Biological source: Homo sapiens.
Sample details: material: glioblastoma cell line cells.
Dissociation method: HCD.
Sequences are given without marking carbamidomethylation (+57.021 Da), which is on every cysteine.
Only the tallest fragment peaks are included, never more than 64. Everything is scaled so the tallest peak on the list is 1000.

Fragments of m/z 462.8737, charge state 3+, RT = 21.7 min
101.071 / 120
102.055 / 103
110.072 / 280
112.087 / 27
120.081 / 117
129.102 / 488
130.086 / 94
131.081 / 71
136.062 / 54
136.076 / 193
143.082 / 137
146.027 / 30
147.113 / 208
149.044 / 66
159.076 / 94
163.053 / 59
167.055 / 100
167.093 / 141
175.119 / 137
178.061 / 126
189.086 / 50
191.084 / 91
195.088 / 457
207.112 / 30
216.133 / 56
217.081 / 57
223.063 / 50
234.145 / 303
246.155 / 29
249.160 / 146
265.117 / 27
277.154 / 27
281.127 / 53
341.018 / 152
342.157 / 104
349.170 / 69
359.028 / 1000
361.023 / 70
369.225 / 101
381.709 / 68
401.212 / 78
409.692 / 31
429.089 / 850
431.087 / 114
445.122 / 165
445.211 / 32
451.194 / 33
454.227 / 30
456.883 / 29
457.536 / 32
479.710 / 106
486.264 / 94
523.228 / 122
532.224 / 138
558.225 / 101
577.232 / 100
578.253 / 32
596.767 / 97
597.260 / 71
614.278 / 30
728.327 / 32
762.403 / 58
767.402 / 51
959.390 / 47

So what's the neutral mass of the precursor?
In daltons, 1385.599, from (m/z − 1.00728) × 3.

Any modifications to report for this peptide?
No, none.

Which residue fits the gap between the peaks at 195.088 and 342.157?
The gap equals 147.069 and corresponds to phenylalanine (F), which has a residue mass of 147.068.

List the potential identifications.
GHFSETNQHDSK (prob. 99%)

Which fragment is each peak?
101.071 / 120 Q immonium
102.055 / 103 E immonium
110.072 / 280 H immonium
112.087 / 27 none
120.081 / 117 F immonium
129.102 / 488 y1-H2O
130.086 / 94 y1-NH3
131.081 / 71 none
136.062 / 54 none
136.076 / 193 none
143.082 / 137 none
146.027 / 30 none
147.113 / 208 y1
149.044 / 66 none
159.076 / 94 none
163.053 / 59 none
167.055 / 100 none
167.093 / 141 a2
175.119 / 137 none
178.061 / 126 none
189.086 / 50 none
191.084 / 91 none
195.088 / 457 b2
207.112 / 30 none
216.133 / 56 y2-H2O
217.081 / 57 none
223.063 / 50 none
234.145 / 303 y2
246.155 / 29 none
249.160 / 146 none
265.117 / 27 none
277.154 / 27 none
281.127 / 53 none
341.018 / 152 none
342.157 / 104 b3
349.170 / 69 y3
359.028 / 1000 none
361.023 / 70 none
369.225 / 101 none
381.709 / 68 none
401.212 / 78 none
409.692 / 31 none
429.089 / 850 none
431.087 / 114 none
445.122 / 165 none
445.211 / 32 none
451.194 / 33 b8^2+
454.227 / 30 none
456.883 / 29 none
457.536 / 32 none
479.710 / 106 y8^2+
486.264 / 94 none
523.228 / 122 y9^2+
532.224 / 138 none
558.225 / 101 b5
577.232 / 100 b10^2+
578.253 / 32 none
596.767 / 97 y10^2+
597.260 / 71 y5-NH3
614.278 / 30 y5
728.327 / 32 y6
762.403 / 58 none
767.402 / 51 none
959.390 / 47 none

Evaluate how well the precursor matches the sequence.
theoretical_mz=462.8726; error=+2.4 ppm.